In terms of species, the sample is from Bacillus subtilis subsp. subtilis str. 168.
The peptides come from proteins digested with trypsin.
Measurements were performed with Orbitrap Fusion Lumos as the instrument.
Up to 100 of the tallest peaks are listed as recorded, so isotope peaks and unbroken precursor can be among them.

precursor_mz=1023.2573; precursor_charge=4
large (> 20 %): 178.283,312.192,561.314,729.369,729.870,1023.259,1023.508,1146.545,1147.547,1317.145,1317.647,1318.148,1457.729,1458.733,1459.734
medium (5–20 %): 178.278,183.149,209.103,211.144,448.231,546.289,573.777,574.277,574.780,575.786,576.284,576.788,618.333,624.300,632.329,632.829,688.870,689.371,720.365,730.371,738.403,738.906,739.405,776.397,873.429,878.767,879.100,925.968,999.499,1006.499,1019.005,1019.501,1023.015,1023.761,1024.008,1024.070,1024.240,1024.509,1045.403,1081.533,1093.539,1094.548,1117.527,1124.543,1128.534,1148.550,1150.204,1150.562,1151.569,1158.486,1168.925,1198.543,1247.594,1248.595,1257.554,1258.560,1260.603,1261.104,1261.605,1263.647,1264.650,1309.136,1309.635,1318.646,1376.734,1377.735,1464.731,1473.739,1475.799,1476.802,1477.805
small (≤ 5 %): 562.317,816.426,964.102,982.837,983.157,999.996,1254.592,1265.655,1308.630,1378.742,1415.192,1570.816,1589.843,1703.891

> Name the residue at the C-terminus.
Lysine, K.

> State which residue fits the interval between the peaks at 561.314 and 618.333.
Observed 57.019, residue mass 57.021, matched to glycine (G).

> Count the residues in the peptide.
A total of 39 residues.

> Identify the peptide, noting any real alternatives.
HAPAAIGPYSQGIIVNNM(ox)FYSSGQIPLTPSGEMVNGDIK (confidence 99%)

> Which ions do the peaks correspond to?
1146.545  y(11)
1457.729  y(14)
729.369  y(14)++
1458.733  y(14) iso1
1023.259  parent++++
1318.148  b(25)++ iso2
1147.547  y(11) iso1
1023.508  parent++++ iso1
729.870  y(14)++ iso1
1317.647  b(25)++ iso1
1459.734  y(14) iso2
1317.145  b(25)++
312.192  internal PLT
561.314  b(6)
1247.594  y(12)
1024.008  parent++++ iso3
1261.104  b(24)++ iso1
573.777  y(11)++
1023.761  parent++++ iso2
730.371  y(14)++ iso2
1264.650  b(13) iso1
575.786  b(12)++
1263.647  b(13)
1260.603  b(24)++
688.870  b(14)++
1376.734  b(14)
1019.005  parent-NH3++++
1150.562  b(12)
624.300  y(12)++
1475.799  b(15)
618.333  b(7)
1318.646  b(25)++ iso3
720.365  y(14)-H2O++
925.968  b(18)++
574.277  y(11)++ iso1
211.144  internal IP
1148.550  y(11) iso2
632.829  b(13)++ iso1
689.371  b(14)++ iso1
1151.569  b(12) iso1
1476.802  b(15) iso1
738.906  b(15)++ iso1
632.329  b(13)++
1377.735  b(14) iso1
574.780  y(11)++ iso2
546.289  y(5)
1094.548  b(11) iso1
1261.605  b(24)++ iso2
1248.595  y(12) iso1
776.397  y(7)
183.149  internal IP-CO
576.284  b(12)++ iso1
209.103  b(2)
738.403  b(15)++
1124.543  b(21)++
1093.539  b(11)
448.231  b(5)
1477.805  b(15) iso2
999.499  b(19)++
739.405  b(15)++ iso2
1128.534  y(11)-H2O
1308.630  b(25)-NH3++
999.996  b(19)++ iso1
1265.655  b(13) iso2
562.317  b(6) iso1
1589.843  b(16)
1378.742  b(14) iso2
1703.891  b(17)
1570.816  y(15)